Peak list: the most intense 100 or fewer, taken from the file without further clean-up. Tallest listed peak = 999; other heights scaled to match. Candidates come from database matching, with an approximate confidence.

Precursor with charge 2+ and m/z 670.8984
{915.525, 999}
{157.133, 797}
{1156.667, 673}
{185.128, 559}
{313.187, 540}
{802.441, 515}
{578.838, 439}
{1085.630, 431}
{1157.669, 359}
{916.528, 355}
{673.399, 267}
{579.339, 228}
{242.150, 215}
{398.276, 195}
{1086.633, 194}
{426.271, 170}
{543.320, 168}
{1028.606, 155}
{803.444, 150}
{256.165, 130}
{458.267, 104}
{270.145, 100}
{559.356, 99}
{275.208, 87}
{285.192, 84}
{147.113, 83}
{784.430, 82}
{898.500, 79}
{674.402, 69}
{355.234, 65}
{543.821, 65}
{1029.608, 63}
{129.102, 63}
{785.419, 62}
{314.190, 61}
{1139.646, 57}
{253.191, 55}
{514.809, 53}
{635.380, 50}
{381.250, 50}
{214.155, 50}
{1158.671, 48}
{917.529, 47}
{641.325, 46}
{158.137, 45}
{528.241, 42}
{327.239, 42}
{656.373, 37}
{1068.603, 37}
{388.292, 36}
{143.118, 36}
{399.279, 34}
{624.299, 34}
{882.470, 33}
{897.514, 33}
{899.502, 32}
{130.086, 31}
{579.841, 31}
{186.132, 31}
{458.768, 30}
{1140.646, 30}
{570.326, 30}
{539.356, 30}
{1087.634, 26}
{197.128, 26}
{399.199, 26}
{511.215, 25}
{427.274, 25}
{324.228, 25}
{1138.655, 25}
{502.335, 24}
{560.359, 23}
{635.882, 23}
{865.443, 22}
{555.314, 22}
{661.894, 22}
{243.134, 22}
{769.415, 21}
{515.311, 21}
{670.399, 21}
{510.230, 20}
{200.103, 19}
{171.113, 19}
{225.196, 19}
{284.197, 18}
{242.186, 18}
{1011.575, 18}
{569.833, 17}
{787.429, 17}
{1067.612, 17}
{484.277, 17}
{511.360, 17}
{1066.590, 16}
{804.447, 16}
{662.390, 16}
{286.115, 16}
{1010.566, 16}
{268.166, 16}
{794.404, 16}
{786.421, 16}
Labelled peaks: {"147.113": "y1 +K", "275.208": "y2 +K", "388.292": "y3 +L", "502.335": "y4 +N", "559.356": "y5 +G", "673.399": "y6 +N", "802.441": "y7 +E", "915.525": "y8 +L", "458.267": "y8^2", "1028.606": "y9 +I", "514.809": "y9^2", "1085.630": "y10 +G", "543.320": "y10^2", "1156.667": "y11 +A", "578.838": "y11^2", "635.380": "y12^2 +I", "185.128": "b2 +AI", "256.165": "b3 +A", "313.187": "b4 +G", "426.271": "b5 +I", "539.356": "b6 +L", "1066.590": "b11", "129.102": "y1-18", "130.086": "y1-17", "656.373": "y6-17", "784.430": "y7-18", "785.419": "y7-17", "897.514": "y8-18", "898.500": "y8-17", "1011.575": "y9-17", "1067.612": "y10-18", "1068.603": "y10-17", "1138.655": "y11-18", "1139.646": "y11-17", "569.833": "y11-18^2", "570.326": "y11-17^2", "157.133": "a2", "285.192": "a4", "398.276": "a5", "511.360": "a6", "661.894": "prec-18^2", "143.118": "internal GI-28", "171.113": "internal GI", "242.150": "internal IAG", "242.186": "internal LK", "243.134": "internal LE", "284.197": "internal GIL", "286.115": "internal NGN", "355.234": "internal IAGI", "399.199": "internal NGNL", "158.137": "a2 isotope", "186.132": "b2 isotope", "314.190": "b4 isotope", "399.279": "a5 isotope", "427.274": "b5 isotope", "458.768": "y8^2 isotope", "515.311": "y9^2 isotope", "543.821": "y10^2 isotope", "560.359": "y5 isotope", "579.339": "y11^2 isotope", "579.841": "y11^2 2nd isotope", "635.882": "y12^2 isotope", "662.390": "prec-18^2 isotope", "674.402": "y6 isotope", "786.421": "y7-17 isotope", "803.444": "y7 isotope", "804.447": "y7 2nd isotope", "899.502": "y8-17 isotope", "916.528": "y8 isotope", "917.529": "y8 2nd isotope", "1029.608": "y9 isotope", "1086.633": "y10 isotope", "1087.634": "y10 2nd isotope", "1140.646": "y11-17 isotope", "1157.669": "y11 isotope", "1158.671": "y11 2nd isotope"}
Ranked matches:
1. AIAGILENGNLKK [firm]
Modifications: none | Elemental formula: C59H105N17O18 | Error: -0.1 ppm | Bond coverage: 12 of 12 | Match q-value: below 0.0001 | Residues whose order the peaks leave open: none

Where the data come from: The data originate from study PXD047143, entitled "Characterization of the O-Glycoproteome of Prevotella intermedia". Taxon: Prevotella intermedia ATCC 25611 = DSM 20706. Protease for the digest: trypsin. The instrument in this experiment was Orbitrap Fusion Lumos.